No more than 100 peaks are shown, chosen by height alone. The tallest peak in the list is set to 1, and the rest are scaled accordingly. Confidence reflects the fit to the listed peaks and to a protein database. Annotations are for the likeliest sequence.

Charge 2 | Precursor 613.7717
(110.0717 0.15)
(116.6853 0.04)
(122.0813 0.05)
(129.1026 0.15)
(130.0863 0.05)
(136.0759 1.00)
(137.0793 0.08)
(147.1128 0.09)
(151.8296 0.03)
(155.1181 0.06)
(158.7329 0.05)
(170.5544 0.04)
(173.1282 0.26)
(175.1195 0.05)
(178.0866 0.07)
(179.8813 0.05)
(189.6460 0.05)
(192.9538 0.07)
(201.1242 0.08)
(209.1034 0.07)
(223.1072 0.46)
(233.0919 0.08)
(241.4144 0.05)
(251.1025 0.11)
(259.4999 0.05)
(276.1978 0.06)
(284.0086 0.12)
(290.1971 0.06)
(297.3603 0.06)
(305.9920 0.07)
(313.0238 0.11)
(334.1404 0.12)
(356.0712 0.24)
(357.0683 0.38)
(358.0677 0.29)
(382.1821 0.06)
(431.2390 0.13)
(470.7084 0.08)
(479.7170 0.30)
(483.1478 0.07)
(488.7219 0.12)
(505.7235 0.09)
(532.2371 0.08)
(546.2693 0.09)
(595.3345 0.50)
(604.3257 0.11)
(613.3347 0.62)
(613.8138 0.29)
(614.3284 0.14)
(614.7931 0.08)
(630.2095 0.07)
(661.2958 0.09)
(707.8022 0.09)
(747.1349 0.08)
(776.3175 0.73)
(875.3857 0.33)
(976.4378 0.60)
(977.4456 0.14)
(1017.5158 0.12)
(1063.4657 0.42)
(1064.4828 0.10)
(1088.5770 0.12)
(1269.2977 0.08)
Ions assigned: 147.11 y1, 431.24 y3, 546.27 y4, 661.30 y5, 776.32 y6, 875.39 y7, 976.44 y8, 488.72 y8^2+, 1063.47 y9, 532.24 y9^2+, 251.10 b2, 129.10 y1-H2O, 130.09 y1-NH3, 479.72 y8-H2O^2+, 233.09 b2-H2O, 334.14 b3-H2O, 223.11 a2, 173.13 internal TV-CO, 201.12 internal TV, 483.15 internal DDDH, 110.07 immonium H, 136.08 immonium Y, 137.08 immonium Y isotope, 977.45 y8 isotope
Peptide call: YSTVDDDHFK (firm)
PTMs: none; Elemental formula: C54H75N13O20; Theoretical neutral mass: 1225.5251 Da; Explained intensity: 55%; Precursor neutral mass: 1225.529 Da; Order taken from the database: H8-F9

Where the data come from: The biological material was derived from Homo sapiens. Spectra were acquired by HCD fragmentation.